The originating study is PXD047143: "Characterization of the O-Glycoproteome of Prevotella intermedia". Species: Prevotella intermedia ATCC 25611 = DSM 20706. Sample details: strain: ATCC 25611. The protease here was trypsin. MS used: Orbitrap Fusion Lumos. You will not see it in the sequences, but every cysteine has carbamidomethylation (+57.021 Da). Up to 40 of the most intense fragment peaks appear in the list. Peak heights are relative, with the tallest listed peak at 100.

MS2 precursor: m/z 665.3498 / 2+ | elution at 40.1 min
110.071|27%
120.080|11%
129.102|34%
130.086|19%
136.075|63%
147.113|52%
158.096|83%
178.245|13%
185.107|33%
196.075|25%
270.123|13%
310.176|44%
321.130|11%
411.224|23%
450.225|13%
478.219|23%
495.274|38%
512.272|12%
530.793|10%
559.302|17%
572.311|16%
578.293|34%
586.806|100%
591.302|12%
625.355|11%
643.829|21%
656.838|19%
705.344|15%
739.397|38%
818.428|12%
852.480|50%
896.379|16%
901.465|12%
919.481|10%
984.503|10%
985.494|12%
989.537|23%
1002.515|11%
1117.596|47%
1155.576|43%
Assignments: 147.113 -> y1 +K; 310.176 -> y2 +Y; 411.224 -> y3 +T; 512.272 -> y4 +T; 625.355 -> y5 +L; 739.397 -> y6 +N; 852.480 -> y7 +L; 989.537 -> y8 +H; 495.274 -> y8^2+; 530.793 -> y9^2+ +A; 1117.596 -> y10 +G; 559.302 -> y10^2+; 270.123 -> b2 +[Delta:H(2)C(2)]-WG; 478.219 -> b4 +AH; 591.302 -> b5 +L; 705.344 -> b6 +N; 818.428 -> b7 +L; 919.481 -> b8 +T; 129.102 -> y1-H2O; 130.086 -> y1-NH3; 901.465 -> b8-H2O; 1002.515 -> b9-H2O; 185.107 -> a1; 450.225 -> a4; 656.838 -> parent-NH3^2+; 110.071 -> H immonium; 136.075 -> Y immonium
Hits:
- [Delta:H(2)C(2)]-WGAHLNLTTYK - 0.65